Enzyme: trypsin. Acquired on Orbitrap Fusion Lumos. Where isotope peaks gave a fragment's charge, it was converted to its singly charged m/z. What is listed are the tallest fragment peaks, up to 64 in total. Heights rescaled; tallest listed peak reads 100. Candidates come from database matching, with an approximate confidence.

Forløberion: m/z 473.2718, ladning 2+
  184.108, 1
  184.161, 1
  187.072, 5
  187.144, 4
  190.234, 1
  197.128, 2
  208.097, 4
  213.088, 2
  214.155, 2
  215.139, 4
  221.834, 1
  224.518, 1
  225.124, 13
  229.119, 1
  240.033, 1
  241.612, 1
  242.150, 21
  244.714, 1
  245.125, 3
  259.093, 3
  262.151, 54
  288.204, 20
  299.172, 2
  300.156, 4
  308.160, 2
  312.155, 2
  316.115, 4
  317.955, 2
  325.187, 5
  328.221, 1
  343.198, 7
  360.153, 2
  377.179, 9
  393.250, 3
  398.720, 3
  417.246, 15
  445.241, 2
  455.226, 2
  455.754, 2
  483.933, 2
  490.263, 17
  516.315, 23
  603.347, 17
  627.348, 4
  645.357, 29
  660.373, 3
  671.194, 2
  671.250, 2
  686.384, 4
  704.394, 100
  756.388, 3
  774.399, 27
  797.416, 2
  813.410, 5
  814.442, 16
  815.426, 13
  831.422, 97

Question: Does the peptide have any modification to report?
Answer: No, there is none to report.

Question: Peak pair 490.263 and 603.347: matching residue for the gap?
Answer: Gap 113.084: leucine or isoleucine (L/I), residue mass 113.084.

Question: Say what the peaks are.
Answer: [(187.144, "int. TI-CO"), (197.128, "int. TI-H2O"), (214.155, "a2"), (215.139, "int. TI"), (225.124, "b2-NH3"), (229.119, "int. ID"), (242.150, "b2"), (245.125, "y2-NH3"), (262.151, "y2"), (325.187, "b3-H2O"), (328.221, "int. TII"), (343.198, "b3"), (360.153, "y3-NH3"), (377.179, "y3"), (490.263, "y4"), (603.347, "y5"), (686.384, "y6-H2O"), (704.394, "y6"), (814.442, "y7-H2O"), (815.426, "y7-NH3")]

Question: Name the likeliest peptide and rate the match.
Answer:
1) LQTIIDSR, probability 0.99